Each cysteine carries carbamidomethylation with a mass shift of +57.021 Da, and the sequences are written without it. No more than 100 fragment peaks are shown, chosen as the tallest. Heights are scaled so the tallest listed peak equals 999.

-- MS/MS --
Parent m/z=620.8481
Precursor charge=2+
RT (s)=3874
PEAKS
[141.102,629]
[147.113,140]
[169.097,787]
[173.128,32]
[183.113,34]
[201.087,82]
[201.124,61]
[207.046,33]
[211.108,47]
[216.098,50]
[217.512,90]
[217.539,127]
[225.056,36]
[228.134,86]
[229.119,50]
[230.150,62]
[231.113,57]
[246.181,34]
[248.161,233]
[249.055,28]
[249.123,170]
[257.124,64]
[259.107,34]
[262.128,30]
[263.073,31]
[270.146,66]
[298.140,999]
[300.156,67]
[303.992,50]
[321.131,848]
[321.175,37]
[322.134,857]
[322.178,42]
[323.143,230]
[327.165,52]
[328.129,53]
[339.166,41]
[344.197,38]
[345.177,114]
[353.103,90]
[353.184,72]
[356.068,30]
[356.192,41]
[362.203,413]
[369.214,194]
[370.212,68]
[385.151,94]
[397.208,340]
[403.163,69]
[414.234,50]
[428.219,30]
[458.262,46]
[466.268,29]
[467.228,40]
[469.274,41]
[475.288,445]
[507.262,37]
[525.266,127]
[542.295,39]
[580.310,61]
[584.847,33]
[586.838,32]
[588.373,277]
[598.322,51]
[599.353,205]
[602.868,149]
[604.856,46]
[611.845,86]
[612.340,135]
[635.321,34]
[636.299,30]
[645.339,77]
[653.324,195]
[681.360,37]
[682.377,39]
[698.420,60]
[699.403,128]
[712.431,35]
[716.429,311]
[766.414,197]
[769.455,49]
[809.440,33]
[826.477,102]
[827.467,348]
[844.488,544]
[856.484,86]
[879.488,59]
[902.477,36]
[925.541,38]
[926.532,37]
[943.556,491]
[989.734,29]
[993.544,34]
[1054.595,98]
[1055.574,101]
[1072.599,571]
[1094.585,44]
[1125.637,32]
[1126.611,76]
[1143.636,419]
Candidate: PAEVQQILNTK, probability 0.99
Modifications: none
Mass error: -0.5 ppm
Matched intensity: 68%
Cleavages seen: 10 of 10
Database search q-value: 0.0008
Protein match: Phosphodiesterase (pde6c, Q6P4P8)
Peptide ends: one end was not made by the enzyme
Order taken from the database: none
Peak labels: y1 = 147.113 | y2 = 248.161 | y3 = 362.203 | y4 = 475.288 | y5 = 588.373 | y6 = 716.429 | y7 = 844.488 | y8 = 943.556 | y9 = 1072.599 | y10 = 1143.636 | b2 = 169.097 | b3 = 298.140 | b4 = 397.208 | b5 = 525.266 | b6 = 653.324 | b7 = 766.414 | b8 = 879.488 | b9 = 993.544 | b10 = 1094.585 | y2-H2O = 230.150 | y3-H2O = 344.197 | y3-NH3 = 345.177 | y4-NH3 = 458.262 | y6-H2O = 698.420 | y6-NH3 = 699.403 | y7-H2O = 826.477 | y7-NH3 = 827.467 | y7-NH3^2+ = 414.234 | y8-H2O = 925.541 | y8-NH3 = 926.532 | y9-H2O = 1054.595 | y9-NH3 = 1055.574 | y10-NH3 = 1126.611 | b6-H2O = 635.321 | b6-NH3 = 636.299 | a2 = 141.102 | a3 = 270.146 | a4 = 369.214 | parent-H2O^2+ = 611.845 | parent-NH3^2+ = 612.340 | int(AE) = 201.087 | int(EV-CO) = 201.124 | int(EV-H2O) = 211.108 | int(NT) = 216.098 | int(VQ) = 228.134 | int(EV) = 229.119 | int(QQ) = 257.124 | int(AEV) = 300.156 | int(VQQ) = 356.192 | int(VQQI) = 469.274

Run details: The sample derives from Danio rerio. The sample: material: photoreceptor outer segments (retina); genotype: wild type sibling; time: adult, 5 months; extract: sucrose gradient enriched outer segments. The protease used was trypsin. For these measurements the instrument was Q Exactive HF and fragmentation was done by HCD.